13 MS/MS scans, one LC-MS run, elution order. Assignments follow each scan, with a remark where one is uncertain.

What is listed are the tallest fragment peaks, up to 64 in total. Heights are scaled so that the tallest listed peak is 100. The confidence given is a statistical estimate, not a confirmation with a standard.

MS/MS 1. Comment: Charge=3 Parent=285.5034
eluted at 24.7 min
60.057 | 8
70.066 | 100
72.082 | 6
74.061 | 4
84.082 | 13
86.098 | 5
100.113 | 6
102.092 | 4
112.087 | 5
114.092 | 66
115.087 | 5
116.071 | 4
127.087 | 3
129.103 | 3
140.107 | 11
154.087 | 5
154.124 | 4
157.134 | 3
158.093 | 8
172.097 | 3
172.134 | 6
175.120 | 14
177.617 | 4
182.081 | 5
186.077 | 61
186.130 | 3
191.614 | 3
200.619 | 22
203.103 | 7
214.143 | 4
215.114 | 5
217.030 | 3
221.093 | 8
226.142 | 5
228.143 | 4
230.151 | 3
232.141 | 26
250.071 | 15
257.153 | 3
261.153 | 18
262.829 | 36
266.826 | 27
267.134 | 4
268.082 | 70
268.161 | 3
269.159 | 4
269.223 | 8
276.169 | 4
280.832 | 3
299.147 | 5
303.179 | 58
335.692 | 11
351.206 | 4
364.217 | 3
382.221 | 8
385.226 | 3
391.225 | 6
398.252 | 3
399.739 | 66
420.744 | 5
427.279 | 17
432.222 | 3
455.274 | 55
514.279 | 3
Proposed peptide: K[Propionyl]RGGPAGR - probable, 85%; alternatively something unlisted - unlikely, 15%
Chemical formula: C35H63N15O10 | Error: +0.2 ppm | Intensity explained: 39% | Precursor neutral mass: 853.488 Da
Ions assigned:
- 70.066: Imm-P
- 112.087: Imm-R-NH3
- 157.134: a1
- 158.093: y1-NH3
- 172.097: y6+++
- 175.120: y1
- 200.619: y4++
- 215.114: y2-NH3
- 228.143: b4++
- 232.141: y2
- 303.179: y3
- 335.692: y7++
- 382.221: y4-H2O
- 398.252: b3
- 427.279: a4
- 455.274: b4
- 514.279: y6

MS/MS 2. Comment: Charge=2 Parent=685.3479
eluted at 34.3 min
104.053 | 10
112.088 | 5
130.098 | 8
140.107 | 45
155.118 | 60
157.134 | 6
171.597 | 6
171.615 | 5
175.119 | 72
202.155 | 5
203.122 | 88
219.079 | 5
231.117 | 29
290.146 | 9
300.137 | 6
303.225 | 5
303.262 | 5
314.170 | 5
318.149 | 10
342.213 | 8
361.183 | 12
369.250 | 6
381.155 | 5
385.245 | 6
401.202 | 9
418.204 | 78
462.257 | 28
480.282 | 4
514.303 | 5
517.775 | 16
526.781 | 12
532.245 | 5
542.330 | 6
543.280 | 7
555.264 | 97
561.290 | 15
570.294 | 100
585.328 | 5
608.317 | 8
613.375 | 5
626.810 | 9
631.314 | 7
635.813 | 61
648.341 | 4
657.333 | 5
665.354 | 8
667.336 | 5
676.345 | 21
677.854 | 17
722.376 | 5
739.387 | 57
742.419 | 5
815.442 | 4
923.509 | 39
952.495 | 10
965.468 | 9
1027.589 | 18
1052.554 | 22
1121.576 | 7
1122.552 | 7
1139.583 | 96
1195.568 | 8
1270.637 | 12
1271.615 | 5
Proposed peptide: VMSEK[Propionyl]K[Propionyl]HGADR - probable, 90%
Chemical formula: C57H96N18O19S | Error: -0.5 ppm | Intensity explained: 77% | Precursor neutral mass: 1368.681 Da
Ions assigned:
- 104.053: Imm-M
- 112.088: Imm-R-NH3
- 175.119: y1
- 203.122: a2
- 219.079: int MS
- 231.117: b2
- 290.146: y2
- 300.137: b3-H2O
- 314.170: int EK[Propionyl]
- 318.149: b3
- 361.183: y3
- 369.250: int K[Propionyl]K[Propionyl]
- 381.155: int HGAD
- 401.202: int SEK[Propionyl]
- 418.204: y4
- 462.257: y7++
- 517.775: y8-H2O++
- 526.781: y8++
- 532.245: int MSEK[Propionyl]
- 555.264: y5
- 561.290: y9-H2O++
- 570.294: y9++
- 585.328: int SEK[Propionyl]K[Propionyl]
- 626.810: y10-H2O++
- 631.314: b5
- 635.813: y10++
- 676.345: precursor-H2O++
- 739.387: y6
- 815.442: b6
- 923.509: y7
- 952.495: b7
- 1052.554: y8
- 1121.576: y9-H2O
- 1122.552: y9-NH3
- 1139.583: y9

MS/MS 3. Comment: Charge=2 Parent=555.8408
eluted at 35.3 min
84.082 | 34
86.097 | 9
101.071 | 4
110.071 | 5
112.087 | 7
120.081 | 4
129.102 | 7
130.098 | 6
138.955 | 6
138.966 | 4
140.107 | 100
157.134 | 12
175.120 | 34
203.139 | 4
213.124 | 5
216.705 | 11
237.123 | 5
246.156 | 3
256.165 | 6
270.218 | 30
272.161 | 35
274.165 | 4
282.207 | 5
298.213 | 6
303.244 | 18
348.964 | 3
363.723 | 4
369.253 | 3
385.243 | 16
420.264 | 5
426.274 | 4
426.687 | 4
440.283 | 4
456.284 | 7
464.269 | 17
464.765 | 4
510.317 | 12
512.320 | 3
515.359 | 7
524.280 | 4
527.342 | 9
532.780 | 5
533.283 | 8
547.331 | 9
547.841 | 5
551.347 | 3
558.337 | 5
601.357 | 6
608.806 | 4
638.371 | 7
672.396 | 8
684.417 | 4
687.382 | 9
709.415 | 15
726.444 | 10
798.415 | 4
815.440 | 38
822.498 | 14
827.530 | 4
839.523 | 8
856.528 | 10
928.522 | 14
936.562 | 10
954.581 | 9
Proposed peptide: SK[Propionyl]LAQPVRR - probable, 90%
Chemical formula: C48H87N17O13 | Error: +0.1 ppm | Intensity explained: 33% | Precursor neutral mass: 1109.667 Da
Ions assigned:
- 86.097: Imm-L/I
- 101.071: Imm-Q
- 112.087: Imm-R-NH3
- 175.120: y1
- 272.161: b2
- 363.723: y6++
- 369.253: int K[Propionyl]LA
- 385.243: b3
- 420.264: y7++
- 456.284: b4
- 510.317: y4-NH3
- 512.320: y8++
- 527.342: y4
- 547.331: precursor-NH3++
- 638.371: y5-NH3
- 709.415: y6-NH3
- 726.444: y6
- 822.498: y7-NH3
- 839.523: y7
- 936.562: b8

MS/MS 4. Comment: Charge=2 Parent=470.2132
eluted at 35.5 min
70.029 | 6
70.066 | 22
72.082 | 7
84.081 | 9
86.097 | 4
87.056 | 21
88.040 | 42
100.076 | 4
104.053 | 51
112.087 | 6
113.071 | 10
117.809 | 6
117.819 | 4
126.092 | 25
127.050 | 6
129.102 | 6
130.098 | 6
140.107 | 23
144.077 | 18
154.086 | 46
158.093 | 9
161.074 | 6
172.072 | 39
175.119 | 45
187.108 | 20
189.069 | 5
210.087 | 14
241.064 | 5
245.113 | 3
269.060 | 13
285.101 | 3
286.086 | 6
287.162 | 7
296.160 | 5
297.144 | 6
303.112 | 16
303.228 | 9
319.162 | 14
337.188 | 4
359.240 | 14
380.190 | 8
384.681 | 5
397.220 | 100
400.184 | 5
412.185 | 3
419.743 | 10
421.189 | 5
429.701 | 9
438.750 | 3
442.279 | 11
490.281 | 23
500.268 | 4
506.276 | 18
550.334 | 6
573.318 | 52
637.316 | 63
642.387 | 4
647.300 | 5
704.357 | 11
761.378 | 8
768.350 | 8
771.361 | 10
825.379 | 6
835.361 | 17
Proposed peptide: NGMMM[Oxidation]K[Propionyl]R - possible, 50%; alternatively NGMM[Oxidation]MK[Propionyl]R - unlikely, 35%
Precursor neutral mass: 938.412 Da
Ions assigned, taking the likeliest candidate:
- 87.056: a1
- 104.053: Imm-M
- 112.087: Imm-R-NH3
- 144.077: a2
- 158.093: y1-NH3
- 172.072: b2
- 175.119: y1
- 285.101: b3-H2O
- 286.086: b3-NH3
- 287.162: y4-CH4SO++
- 303.112: b3
- 319.162: y4++
- 359.240: y2
- 384.681: y5++
- 442.279: y3-CH4SO
- 506.276: y3
- 573.318: y4-CH4SO
- 637.316: y4
- 704.357: y5-CH4SO
- 761.378: y6-CH4SO
- 768.350: y5
- 825.379: y6

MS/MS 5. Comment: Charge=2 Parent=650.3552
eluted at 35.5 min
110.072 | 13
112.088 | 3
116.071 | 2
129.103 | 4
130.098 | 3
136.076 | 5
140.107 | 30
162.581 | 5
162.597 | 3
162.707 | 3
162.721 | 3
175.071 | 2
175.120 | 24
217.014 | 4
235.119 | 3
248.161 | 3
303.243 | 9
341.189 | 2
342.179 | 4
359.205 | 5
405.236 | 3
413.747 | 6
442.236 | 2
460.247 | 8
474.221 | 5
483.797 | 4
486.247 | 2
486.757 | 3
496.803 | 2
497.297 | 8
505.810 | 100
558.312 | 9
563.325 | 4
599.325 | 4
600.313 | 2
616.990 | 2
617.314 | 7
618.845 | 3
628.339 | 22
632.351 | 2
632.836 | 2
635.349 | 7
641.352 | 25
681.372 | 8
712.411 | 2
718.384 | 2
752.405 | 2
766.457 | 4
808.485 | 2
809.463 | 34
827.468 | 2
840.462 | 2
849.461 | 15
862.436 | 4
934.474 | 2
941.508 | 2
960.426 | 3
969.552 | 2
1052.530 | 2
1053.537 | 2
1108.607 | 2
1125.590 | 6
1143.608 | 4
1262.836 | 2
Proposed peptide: SSDK[Propionyl]PIRTPSR - probable, 90%
Chemical formula: C54H94N18O19 | Error: +1.2 ppm | Intensity explained: 55% | Precursor neutral mass: 1298.696 Da
Ions assigned:
- 112.088: Imm-R-NH3
- 175.071: b2
- 175.120: y1
- 342.179: y3-NH3
- 359.205: y3
- 405.236: y7-NH3++
- 413.747: y7++
- 442.236: y4-H2O
- 460.247: y4
- 474.221: b4
- 496.803: y8-H2O++
- 497.297: y8-NH3++
- 505.810: y8++
- 563.325: y9++
- 599.325: y5-NH3
- 641.352: precursor-H2O++
- 712.411: y6-NH3
- 808.485: y7-H2O
- 809.463: y7-NH3
- 840.462: b7
- 941.508: b8
- 1108.607: y9-NH3
- 1125.590: b10

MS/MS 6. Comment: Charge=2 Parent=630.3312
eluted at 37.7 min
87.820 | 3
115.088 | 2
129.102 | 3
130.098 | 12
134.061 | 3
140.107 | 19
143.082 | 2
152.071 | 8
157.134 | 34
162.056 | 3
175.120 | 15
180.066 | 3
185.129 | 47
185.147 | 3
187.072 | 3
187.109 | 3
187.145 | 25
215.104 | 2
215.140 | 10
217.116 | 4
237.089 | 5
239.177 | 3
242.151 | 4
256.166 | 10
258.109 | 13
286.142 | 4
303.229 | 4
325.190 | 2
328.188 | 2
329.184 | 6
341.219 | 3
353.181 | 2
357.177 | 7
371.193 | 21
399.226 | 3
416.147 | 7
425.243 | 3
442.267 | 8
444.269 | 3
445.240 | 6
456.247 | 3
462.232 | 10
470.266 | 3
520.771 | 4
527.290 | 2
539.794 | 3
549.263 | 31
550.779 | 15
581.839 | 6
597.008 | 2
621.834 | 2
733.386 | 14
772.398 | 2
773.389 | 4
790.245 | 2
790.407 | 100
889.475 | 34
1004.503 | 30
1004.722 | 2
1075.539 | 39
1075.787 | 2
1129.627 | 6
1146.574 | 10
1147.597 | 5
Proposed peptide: LAADVGK[Propionyl]SGTER - probable, 90%
Chemical formula: C52H90N16O20 | Error: -3.1 ppm | Intensity explained: 72% | Precursor neutral mass: 1258.648 Da
Ions assigned:
- 115.088: int AA-CO
- 143.082: int AA
- 157.134: a2
- 175.120: y1
- 185.129: b2
- 187.072: int AD
- 187.109: int DV-CO
- 215.104: int DV
- 242.151: int GK[Propionyl]
- 256.166: b3
- 258.109: int AAD
- 286.142: int ADV
- 329.184: int GK[Propionyl]S
- 341.219: int VGK[Propionyl]
- 353.181: b4-H2O
- 357.177: int AADV
- 371.193: b4
- 442.267: a5
- 445.240: y8++
- 456.247: int DVGK[Propionyl]
- 462.232: y4
- 470.266: b5
- 549.263: y5
- 733.386: y6
- 772.398: y7-H2O
- 790.407: y7
- 889.475: y8
- 1004.503: y9
- 1075.539: y10
- 1146.574: y11

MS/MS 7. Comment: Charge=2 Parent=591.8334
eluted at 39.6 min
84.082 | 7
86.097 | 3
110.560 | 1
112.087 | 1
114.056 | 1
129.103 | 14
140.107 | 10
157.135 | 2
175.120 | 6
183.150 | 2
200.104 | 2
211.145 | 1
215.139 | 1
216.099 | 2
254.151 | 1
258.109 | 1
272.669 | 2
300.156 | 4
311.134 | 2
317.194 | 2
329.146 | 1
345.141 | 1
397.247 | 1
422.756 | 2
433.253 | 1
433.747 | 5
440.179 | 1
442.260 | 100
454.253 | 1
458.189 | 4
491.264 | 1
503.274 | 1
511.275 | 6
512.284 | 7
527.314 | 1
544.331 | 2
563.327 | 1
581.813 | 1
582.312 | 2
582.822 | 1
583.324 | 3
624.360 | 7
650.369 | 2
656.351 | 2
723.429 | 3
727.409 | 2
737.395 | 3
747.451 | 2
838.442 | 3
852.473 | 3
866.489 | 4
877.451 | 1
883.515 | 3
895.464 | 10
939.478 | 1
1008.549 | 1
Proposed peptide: K[Propionyl]DPLEGRVGR - unlikely, 35%; alternatively something unlisted - likely, 65%
Precursor neutral mass: 1181.652 Da
Ions assigned:
- 86.097: Imm-L/I
- 112.087: Imm-R-NH3
- 157.135: a1
- 175.120: y1
- 183.150: int PL-CO
- 211.145: int PL
- 272.669: y5++
- 300.156: b2
- 433.253: y8-H2O++
- 433.747: y8-NH3++
- 442.260: y8++
- 491.264: y9-NH3++
- 544.331: y5
- 582.822: precursor-H2O++
- 583.324: precursor-NH3++
- 656.351: y6-NH3
- 866.489: y8-NH3
- 883.515: y8
- 1008.549: b9

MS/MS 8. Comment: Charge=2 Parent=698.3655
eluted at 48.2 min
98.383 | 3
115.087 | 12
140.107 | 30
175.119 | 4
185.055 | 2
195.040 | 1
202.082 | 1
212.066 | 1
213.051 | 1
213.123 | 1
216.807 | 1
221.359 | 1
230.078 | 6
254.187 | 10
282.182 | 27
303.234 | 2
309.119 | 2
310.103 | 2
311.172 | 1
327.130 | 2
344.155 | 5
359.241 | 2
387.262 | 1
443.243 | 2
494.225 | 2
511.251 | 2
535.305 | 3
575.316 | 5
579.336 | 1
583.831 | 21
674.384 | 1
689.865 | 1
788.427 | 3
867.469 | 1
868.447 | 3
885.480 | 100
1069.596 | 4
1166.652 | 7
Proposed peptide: DNPK[Propionyl]PNVSEALR - probable, 90%
Chemical formula: C59H98N18O21 | Error: +0.8 ppm | Intensity explained: 77% | Precursor neutral mass: 1394.716 Da
Ions assigned:
- 175.119: y1
- 202.082: a2
- 212.066: b2-H2O
- 213.051: b2-NH3
- 230.078: b2
- 254.187: int PK[Propionyl]-CO
- 282.182: int PK[Propionyl]
- 309.119: b3-H2O
- 310.103: b3-NH3
- 311.172: int PNV
- 327.130: b3
- 359.241: y3
- 443.243: y8++
- 494.225: b4-NH3
- 511.251: b4
- 535.305: y9++
- 575.316: y5
- 583.831: y10++
- 674.384: y6
- 788.427: y7
- 867.469: y8-H2O
- 868.447: y8-NH3
- 885.480: y8
- 1069.596: y9
- 1166.652: y10

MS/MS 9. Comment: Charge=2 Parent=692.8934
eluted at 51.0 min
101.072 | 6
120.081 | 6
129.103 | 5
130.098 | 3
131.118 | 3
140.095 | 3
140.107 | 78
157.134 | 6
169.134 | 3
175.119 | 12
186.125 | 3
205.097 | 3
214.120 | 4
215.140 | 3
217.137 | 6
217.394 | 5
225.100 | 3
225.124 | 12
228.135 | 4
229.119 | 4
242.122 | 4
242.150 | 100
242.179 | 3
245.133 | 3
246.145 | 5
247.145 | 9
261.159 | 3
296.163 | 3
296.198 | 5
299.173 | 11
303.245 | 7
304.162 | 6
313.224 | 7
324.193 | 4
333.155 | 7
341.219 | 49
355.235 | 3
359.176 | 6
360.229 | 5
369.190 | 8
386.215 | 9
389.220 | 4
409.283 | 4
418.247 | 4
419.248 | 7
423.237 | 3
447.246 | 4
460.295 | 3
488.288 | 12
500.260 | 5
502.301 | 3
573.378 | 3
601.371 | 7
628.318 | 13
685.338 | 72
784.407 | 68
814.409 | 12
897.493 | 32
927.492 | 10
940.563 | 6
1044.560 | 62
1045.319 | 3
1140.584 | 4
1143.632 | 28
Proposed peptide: GK[Propionyl]VFIVGGANPNR - probable, 90%
Chemical formula: C62H101N19O17 | Error: +7.2 ppm | Intensity explained: 67% | Precursor neutral mass: 1383.772 Da
Ions assigned:
- 120.081: Imm-F
- 175.119: y1
- 214.120: int VGG
- 225.124: b2-NH3
- 242.150: b2
- 247.145: int VF
- 261.159: int FI
- 313.224: a3
- 324.193: b3-NH3
- 341.219: b3
- 360.229: int VFI
- 369.190: y3-NH3
- 386.215: y3
- 460.295: a4
- 488.288: b4
- 500.260: y4
- 573.378: a5
- 601.371: b5
- 628.318: y6
- 685.338: y7
- 784.407: y8
- 897.493: y9
- 1044.560: y10
- 1143.632: y11

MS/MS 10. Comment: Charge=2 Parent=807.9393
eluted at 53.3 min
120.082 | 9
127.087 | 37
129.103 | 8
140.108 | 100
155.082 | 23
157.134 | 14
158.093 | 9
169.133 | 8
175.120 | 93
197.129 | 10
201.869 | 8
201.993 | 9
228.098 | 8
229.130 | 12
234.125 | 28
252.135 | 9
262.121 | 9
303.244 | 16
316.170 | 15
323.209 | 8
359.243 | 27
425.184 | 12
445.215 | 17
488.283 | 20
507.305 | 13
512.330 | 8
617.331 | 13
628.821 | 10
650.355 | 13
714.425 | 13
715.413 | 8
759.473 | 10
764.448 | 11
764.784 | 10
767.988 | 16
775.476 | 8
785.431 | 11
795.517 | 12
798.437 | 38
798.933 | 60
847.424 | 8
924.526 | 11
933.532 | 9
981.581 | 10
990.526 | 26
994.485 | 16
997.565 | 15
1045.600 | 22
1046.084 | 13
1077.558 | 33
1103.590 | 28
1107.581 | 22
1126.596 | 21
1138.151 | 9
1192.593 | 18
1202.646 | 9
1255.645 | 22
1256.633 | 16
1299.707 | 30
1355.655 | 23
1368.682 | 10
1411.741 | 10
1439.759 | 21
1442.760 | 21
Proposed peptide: GPPVRLFTEEELAR picked at isotope +1 - confident, 99%
Chemical formula: C72H116N20O22 | Intensity explained: 47% | Precursor neutral mass: 1613.864 Da (M+1 peak)
Ions assigned:
- 120.082: Imm-F
- 127.087: a2
- 155.082: b2
- 158.093: y1-NH3
- 169.133: int PV-CO
- 175.120: y1
- 197.129: int PV
- 229.130: y2-NH3
- 234.125: b3-H2O
- 252.135: b3
- 359.243: y3
- 488.283: y4
- 507.305: b5
- 617.331: y5
- 798.437: precursor-H2O++
- 798.933: precursor-NH3++
- 847.424: y7
- 994.485: y8
- 997.565: b9
- 1107.581: y9
- 1126.596: b10
- 1255.645: b11
- 1439.759: b13
- 1442.760: y12-NH3

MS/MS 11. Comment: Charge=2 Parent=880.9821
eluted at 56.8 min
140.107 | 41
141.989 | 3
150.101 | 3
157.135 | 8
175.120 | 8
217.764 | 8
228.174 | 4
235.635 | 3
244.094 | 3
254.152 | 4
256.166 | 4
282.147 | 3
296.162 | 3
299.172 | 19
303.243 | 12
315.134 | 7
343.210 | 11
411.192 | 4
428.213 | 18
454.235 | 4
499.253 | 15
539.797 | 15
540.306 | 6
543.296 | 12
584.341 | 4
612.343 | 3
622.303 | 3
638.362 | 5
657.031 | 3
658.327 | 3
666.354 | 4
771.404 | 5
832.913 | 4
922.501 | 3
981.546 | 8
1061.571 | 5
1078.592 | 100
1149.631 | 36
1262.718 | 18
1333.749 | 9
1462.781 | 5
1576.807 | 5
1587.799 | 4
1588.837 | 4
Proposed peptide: K[Propionyl]NEALAPPLLDAEPAR - probable, 90%
Chemical formula: C78H129N21O25 | Error: +1.6 ppm | Intensity explained: 73% | Precursor neutral mass: 1759.950 Da
Ions assigned:
- 157.135: a1
- 175.120: y1
- 244.094: int NE
- 256.166: int ALA
- 282.147: b2-NH3
- 299.172: b2
- 343.210: y3
- 411.192: b3-NH3
- 428.213: b3
- 454.235: y4-H2O
- 499.253: b4
- 539.797: y10++
- 543.296: y5
- 584.341: a5
- 612.343: b5
- 658.327: y6
- 666.354: b6-NH3
- 771.404: y7
- 981.546: y9
- 1061.571: y10-NH3
- 1078.592: y10
- 1149.631: y11
- 1262.718: y12
- 1333.749: y13
- 1462.781: y14
- 1576.807: y15

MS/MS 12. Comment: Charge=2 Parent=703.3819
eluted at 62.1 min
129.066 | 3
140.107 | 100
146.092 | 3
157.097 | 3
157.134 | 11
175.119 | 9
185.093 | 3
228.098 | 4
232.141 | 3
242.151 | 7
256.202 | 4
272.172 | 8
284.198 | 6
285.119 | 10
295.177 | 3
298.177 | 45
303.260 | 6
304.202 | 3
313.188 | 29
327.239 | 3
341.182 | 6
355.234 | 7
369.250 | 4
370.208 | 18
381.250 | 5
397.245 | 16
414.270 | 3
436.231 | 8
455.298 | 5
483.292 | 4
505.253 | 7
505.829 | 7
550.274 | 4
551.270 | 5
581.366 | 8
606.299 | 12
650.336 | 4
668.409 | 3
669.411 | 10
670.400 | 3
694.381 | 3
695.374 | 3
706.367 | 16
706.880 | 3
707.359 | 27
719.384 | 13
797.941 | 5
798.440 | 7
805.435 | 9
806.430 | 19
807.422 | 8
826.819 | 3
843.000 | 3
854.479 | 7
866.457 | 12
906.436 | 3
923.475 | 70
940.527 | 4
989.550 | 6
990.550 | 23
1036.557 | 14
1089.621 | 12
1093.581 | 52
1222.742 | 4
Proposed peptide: GAK[Propionyl]GIGFLTSGWR - probable, 90%
Chemical formula: C65H100N18O17 | Error: -1.5 ppm | Intensity explained: 36% | Precursor neutral mass: 1404.749 Da
Ions assigned:
- 129.066: b2
- 175.119: y1
- 295.177: b3-H2O
- 313.188: b3
- 355.234: int K[Propionyl]GI
- 370.208: b4
- 455.298: a5
- 483.292: b5
- 505.253: y4
- 606.299: y5
- 694.381: precursor-H2O++
- 719.384: y6
- 866.457: y7
- 923.475: y8
- 1036.557: y9
- 1093.581: y10

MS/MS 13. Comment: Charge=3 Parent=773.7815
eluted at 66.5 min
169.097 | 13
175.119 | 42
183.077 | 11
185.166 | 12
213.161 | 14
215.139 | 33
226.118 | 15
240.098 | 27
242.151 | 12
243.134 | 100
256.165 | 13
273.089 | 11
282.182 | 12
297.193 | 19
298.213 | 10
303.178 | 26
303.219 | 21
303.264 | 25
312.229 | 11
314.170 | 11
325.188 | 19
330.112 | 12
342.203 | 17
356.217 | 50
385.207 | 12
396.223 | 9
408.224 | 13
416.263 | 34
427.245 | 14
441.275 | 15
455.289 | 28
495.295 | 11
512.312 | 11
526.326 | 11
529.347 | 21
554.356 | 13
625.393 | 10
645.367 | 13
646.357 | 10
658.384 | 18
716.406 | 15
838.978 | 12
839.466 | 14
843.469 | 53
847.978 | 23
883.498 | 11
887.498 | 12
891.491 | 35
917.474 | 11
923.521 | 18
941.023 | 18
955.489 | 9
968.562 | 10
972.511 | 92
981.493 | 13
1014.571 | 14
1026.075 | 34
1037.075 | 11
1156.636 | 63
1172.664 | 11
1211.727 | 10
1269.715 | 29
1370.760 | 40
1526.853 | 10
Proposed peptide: IELVVAPAGVTLK[Propionyl]EANEILQR - probable, 90%
Chemical formula: C104H179N27O32 | Error: +0.7 ppm | Intensity explained: 66% | Precursor neutral mass: 2318.323 Da
Ions assigned:
- 169.097: int AP
- 175.119: y1
- 185.166: int LV-CO
- 213.161: int LV
- 215.139: a2
- 226.118: int PAG
- 242.151: int LQ
- 243.134: b2
- 298.213: int LK[Propionyl]
- 303.178: y2
- 312.229: int LVV
- 314.170: int K[Propionyl]E
- 325.188: int PAGV
- 342.203: int ELV
- 356.217: b3
- 385.207: int K[Propionyl]EA
- 416.263: y3
- 441.275: int ELVV
- 455.289: b4
- 529.347: y4
- 554.356: b5
- 625.393: b6
- 658.384: y5
- 838.978: y15-H2O++
- 839.466: y15-NH3++
- 843.469: y7
- 847.978: y15++
- 883.498: y16++
- 955.489: y8-NH3
- 972.511: y8
- 1156.636: y9
- 1269.715: y10
- 1370.760: y11
- 1526.853: y13

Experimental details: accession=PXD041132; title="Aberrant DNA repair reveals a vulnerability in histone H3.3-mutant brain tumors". The analysed material came from Homo sapiens. Sample conditions: strain: U2OS; material: cells (histone gel bands from total extract). Proteolytic enzyme: trypsin. MS instrument: Q Exactive HF | fragmentation: HCD.